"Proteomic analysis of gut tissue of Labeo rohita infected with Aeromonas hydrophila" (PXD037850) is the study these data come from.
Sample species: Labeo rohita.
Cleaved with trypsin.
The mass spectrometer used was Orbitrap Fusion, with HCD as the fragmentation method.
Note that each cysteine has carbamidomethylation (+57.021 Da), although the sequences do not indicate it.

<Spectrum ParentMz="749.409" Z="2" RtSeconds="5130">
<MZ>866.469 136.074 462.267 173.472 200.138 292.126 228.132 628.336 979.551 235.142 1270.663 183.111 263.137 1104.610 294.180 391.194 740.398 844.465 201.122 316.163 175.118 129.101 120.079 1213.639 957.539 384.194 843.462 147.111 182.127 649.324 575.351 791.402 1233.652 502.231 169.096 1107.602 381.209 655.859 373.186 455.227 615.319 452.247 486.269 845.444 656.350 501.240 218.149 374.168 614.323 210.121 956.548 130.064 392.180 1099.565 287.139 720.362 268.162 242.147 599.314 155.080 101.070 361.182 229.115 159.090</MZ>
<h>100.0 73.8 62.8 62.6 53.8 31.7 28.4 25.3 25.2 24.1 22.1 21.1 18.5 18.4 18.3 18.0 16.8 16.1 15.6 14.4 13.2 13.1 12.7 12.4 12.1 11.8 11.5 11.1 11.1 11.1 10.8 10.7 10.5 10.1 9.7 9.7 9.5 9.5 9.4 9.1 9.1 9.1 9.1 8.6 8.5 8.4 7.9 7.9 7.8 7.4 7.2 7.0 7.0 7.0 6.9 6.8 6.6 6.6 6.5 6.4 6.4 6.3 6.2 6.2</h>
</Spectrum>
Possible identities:
  QVYQLPGLFAYAK - secure
Chemical formula: C73H108N16O18
Backbone bonds with an ion: 9 of 12
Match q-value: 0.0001
Order taken from the database: Q1-V2, P6-L8
Assignments: y(8) 866.469, immonium Y 136.074, a(2) 200.138, YQ internal 292.126, b(2) 228.132, y(9) 979.551, VY-CO internal 235.142, y(11) 1270.663, VY internal 263.137, b(3) 391.194, prec-H2O^2+ 740.398, y(2)-NH3 201.122, y(1)-H2O 129.101, immonium F 120.079, y(1) 147.111, PGLFAY internal 649.324, y(10) 1107.602, y(3) 381.209, b(3)-H2O 373.186, y(4) 452.247, PGLFA internal 486.269, b(4)-H2O 501.240, y(2) 218.149, b(3)-NH3 374.168, b(5)-H2O 614.323, b(2)-H2O 210.121, LPG internal 268.162, QL internal 242.147, y(5) 599.314, PG internal 155.080, a(1) 101.070
Likely interfering peptide: DLYANNVLSGGTTM[+15.9949]YPGIADR (3+), giving y(1) 175.118, b(2) 229.115, y(3) 361.182, b(3) 392.180, y(6) 628.336, y(7) 791.402